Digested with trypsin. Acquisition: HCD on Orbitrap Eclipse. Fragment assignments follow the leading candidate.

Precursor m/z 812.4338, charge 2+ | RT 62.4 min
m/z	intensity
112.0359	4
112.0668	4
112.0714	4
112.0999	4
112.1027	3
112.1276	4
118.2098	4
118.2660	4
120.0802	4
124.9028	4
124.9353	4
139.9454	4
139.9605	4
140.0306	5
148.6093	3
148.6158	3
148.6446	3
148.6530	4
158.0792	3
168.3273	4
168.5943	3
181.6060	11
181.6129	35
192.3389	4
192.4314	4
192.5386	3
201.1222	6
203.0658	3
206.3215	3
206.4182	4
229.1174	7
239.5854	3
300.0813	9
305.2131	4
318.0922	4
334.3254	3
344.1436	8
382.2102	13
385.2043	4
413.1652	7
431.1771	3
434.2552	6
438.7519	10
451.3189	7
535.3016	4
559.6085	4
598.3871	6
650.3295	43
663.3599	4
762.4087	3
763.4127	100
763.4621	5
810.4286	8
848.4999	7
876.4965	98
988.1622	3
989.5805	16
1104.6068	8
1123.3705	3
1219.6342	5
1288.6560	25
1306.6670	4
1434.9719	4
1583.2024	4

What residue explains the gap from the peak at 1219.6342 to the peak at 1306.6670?
The peaks are 87.0328 apart, matching serine (S) with residue mass 87.0320.

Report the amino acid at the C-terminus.
Serine (S).

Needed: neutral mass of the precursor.
Mass (neutral) 1622.853 Da, computed as (m/z − 1.00728) × 2.

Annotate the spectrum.
434.2552 (b1 +[TMTpro]-E) | 535.3016 (b2 +T) | 650.3295 (b3 +D) | 763.4127 (b4 +L) | 876.4965 (b5 +L) | 989.5805 (b6 +L) | 1104.6068 (b7 +D) | 1219.6342 (b8 +D) | 1306.6670 (b9 +S) | 1288.6560 (b9-H2O) | 848.4999 (a5) | 201.1222 (internal SL) | 203.0658 (internal DS) | 229.1174 (internal DL) | 300.0813 (internal DDS-H2O) | 318.0922 (internal DDS) | 344.1436 (internal LDD) | 431.1771 (internal LDDS) | 305.2131 (whole tag)

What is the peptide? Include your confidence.
[TMTpro]-ETDLLLDDSLVS, 99%

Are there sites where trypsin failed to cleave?
Missed sites: 0.

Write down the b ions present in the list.
b1, b2, b3, b4, b5, b6, b7, b8 and b9.

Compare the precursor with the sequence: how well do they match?
Error -2.8 ppm vs. calculated m/z 812.4360.